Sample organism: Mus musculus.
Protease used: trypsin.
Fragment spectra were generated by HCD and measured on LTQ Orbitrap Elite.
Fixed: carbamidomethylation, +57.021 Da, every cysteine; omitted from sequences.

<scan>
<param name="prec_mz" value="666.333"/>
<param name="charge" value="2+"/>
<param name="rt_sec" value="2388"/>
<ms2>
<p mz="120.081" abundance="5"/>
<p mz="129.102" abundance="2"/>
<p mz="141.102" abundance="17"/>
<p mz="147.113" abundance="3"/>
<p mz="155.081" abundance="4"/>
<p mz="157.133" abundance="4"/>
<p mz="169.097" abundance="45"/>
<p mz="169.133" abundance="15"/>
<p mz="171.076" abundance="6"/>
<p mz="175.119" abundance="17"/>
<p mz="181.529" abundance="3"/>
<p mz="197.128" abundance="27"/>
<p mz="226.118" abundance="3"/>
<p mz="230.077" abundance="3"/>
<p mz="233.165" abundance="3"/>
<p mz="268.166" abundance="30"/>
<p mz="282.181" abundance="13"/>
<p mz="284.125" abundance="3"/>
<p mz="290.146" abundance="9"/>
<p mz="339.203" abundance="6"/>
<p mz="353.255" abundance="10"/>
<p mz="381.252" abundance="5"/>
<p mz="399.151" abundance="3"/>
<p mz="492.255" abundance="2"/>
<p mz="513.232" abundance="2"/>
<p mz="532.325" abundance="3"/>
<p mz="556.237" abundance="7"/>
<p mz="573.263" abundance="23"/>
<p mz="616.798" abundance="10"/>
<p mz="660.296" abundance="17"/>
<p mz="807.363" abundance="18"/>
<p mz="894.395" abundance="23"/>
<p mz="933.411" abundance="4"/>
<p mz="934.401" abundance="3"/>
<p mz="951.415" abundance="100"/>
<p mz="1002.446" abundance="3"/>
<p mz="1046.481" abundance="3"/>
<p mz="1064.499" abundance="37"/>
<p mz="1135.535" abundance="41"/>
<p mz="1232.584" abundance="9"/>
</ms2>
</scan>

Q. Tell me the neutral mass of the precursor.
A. The value is 1330.651 Da, the product of (m/z − 1.00728) and 2.

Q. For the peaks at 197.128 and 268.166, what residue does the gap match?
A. The step is 71.038; alanine (A) has residue mass 71.037 and matches it.

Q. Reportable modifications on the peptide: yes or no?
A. No, none.

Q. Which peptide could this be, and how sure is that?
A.
  VPAIGSFSPGEDR [firm]

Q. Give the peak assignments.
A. 120.081 imm. F, 141.102 PA-CO internal, 155.081 PG internal, 169.097 PA internal, 169.133 a2+, 175.119 y1+, 197.128 b2+, 268.166 b3+, 282.181 PAI internal, 284.125 PGE internal, 290.146 y2+, 339.203 PAIG internal, 353.255 a4+, 381.252 b4+, 399.151 PGED internal, 556.237 y5-NH3+, 573.263 y5+, 616.798 y12++, 660.296 y6+, 807.363 y7+, 894.395 y8+, 933.411 y9-H2O+, 951.415 y9+, 1046.481 y10-H2O+, 1064.499 y10+, 1135.535 y11+, 1232.584 y12+

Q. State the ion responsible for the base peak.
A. The signal at m/z 951.415 is annotated y9+: the last 9 residues (GSFSPGEDR), charge 1+.